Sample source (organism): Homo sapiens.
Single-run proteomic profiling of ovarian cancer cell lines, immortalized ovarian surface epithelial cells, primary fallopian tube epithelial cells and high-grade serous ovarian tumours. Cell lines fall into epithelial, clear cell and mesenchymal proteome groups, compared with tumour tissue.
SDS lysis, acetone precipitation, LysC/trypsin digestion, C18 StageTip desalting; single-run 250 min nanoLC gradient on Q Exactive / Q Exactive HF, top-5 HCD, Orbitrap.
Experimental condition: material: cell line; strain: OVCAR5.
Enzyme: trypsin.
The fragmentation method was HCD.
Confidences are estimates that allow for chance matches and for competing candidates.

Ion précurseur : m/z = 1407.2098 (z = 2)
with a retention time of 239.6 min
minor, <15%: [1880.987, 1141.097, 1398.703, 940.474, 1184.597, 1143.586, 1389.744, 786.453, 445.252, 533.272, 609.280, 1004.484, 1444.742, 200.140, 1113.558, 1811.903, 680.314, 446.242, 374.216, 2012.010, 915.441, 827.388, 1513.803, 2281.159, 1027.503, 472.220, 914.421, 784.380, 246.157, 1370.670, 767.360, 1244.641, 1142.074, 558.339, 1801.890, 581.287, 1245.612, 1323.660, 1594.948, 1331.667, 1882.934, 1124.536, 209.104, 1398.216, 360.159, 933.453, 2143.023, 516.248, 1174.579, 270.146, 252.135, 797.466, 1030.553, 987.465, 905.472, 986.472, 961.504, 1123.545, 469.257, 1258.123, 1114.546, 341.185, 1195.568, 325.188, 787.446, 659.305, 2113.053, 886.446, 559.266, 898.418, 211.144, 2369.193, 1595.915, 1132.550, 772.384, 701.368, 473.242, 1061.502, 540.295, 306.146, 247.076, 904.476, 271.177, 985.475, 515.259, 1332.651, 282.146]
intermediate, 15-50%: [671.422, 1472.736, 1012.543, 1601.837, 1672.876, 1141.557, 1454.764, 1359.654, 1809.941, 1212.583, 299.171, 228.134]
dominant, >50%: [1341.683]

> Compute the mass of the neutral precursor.
Result 2812.405 Da; calc: (m/z − 1.00728) × 2.

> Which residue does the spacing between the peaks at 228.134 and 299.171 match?
They sit 71.037 apart, and that matches alanine (A) (residue mass 71.037).

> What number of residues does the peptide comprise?
A total of 26 residues.

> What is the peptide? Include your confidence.
NLAFSPATMAHAFLPTMPEDLLAQAR - almost certain, 99%

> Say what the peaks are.
y12 1341.683, y6 671.422, b14 1472.736, y9 1012.543, y14 1601.837, y15 1672.876, b11 1141.557, y13 1454.764, b13 1359.654, y16 1809.941, b12 1212.583, b3 299.171, b2 228.134, y17 1880.987, y21++ 1141.097, prec-NH3++ 1398.703, y22++ 1184.597, y10 1143.586, y7 786.453, y4 445.252, b5 533.272, internal PATMAH 609.280, b10 1004.484, a14 1444.742, a2 200.140, a11 1113.558, b4 446.242, y3 374.216, y18 2012.010, b9-H2O 915.441, y21 2281.159, y2 246.157, y11 1244.641, y5 558.339, b17 1801.890, y12-H2O 1323.660, a13 1331.667, b11-NH3 1124.536, internal AH 209.104, prec-H2O++ 1398.216, b9 933.453, b20 2143.023, b5-NH3 516.248, internal PAT 270.146, internal PAT-H2O 252.135, b10-NH3 987.465, y16++ 905.472, b10-H2O 986.472, b11-H2O 1123.545, internal HAFL 469.257, y23++ 1258.123, b12-NH3 1195.568, y19 2113.053, internal LP 211.144, b22 2369.193, y21-NH3++ 1132.550, b7 701.368, internal AFS 306.146, a3 271.177, b5-H2O 515.259, b3-NH3 282.146

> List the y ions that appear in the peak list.
y2, y3, y4, y5, y6, y7, y9, y10, y11, y12, y13, y14, y15, y16, y17, y18, y19, y21, y22 and y23.

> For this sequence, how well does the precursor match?
The error is +0.4 ppm, given a calculated m/z of 1407.2093.

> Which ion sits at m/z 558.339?
m/z 558.339 is identified as y5, representing the last 5 residues (LAQAR), charge 1+.